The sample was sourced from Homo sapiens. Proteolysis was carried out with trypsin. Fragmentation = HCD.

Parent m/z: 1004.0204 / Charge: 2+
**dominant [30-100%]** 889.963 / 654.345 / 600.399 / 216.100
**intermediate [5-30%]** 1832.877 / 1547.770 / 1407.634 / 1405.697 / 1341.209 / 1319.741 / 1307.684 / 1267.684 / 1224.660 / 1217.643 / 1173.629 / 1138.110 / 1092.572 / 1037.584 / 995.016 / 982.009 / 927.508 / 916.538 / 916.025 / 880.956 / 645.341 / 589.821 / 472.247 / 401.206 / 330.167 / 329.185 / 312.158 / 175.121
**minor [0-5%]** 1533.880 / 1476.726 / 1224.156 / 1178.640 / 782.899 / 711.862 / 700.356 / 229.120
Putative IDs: {"IDTIAADESFTGADLGVRR": 0.90}
PTMs: none | Elemental formula: C85H139N25O31 | Theoretical neutral mass: 2006.0069 Da | Intensity explained: 70% | Protein: Ephrin type-A receptor 8 (EPHA8, P29322) | Protein positions: 145-163 | Species: Homo sapiens | Neutral mass: 2006.026 Da | Order not fixed by the main ion series: I1-D2, S9-D14, L15-R18
Fragment matches: 175.121: y1; 600.399: y5; 1178.640: y11; 589.821: y11++; 1307.684: y12; 654.345: y12++; 711.862: y13++; 782.899: y15++; 889.963: y17++; 229.120: b2; 330.167: b3; 700.356: b7; 1407.634: b14; 927.508: y9-NH3; 645.341: y12-H2O++; 1405.697: y13-NH3; 1476.726: y14-NH3; 1547.770: y15-NH3; 880.956: y17-H2O++; 312.158: b3-H2O; 995.016: precursor-H2O++; 401.206: int. DTIA